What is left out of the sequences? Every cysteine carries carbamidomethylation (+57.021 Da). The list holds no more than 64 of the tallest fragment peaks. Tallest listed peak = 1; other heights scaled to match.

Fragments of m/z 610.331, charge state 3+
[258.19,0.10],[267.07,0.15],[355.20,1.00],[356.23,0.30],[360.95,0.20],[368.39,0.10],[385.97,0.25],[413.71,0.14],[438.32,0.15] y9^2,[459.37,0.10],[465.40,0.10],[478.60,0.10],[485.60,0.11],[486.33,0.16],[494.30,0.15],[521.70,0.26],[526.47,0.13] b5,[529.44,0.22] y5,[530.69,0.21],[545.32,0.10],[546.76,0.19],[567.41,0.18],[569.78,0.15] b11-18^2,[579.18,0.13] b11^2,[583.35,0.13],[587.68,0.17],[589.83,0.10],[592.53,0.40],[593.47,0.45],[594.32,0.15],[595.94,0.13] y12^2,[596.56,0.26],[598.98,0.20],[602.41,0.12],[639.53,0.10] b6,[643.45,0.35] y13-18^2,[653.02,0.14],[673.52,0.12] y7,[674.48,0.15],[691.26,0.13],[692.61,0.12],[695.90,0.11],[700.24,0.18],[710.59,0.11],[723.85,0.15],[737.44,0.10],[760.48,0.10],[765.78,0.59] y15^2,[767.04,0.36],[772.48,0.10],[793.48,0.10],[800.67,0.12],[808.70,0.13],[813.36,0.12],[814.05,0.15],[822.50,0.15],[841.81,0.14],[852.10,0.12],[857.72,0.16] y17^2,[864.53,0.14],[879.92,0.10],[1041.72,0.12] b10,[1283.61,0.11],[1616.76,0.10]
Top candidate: DALLLLMALSDGSPTVGR (0.99)
Mods: none
Molecular formula: C79H137N21O26S
Monoisotopic mass: 1827.9764 Da
Share of listed intensity explained: 21%
Bond coverage: 8 of 17
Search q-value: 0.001
Residues the ladder does not order: A2-L3, M7-L9, G12-S13, P14-R18

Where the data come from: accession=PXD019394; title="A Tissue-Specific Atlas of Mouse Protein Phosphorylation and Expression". Sample source (organism): Mus musculus. Peptides were generated by digestion with trypsin. Mass spectrometer: LTQ Orbitrap. Fragmentation method: CID. Fragment tolerance: 0.5 m/z.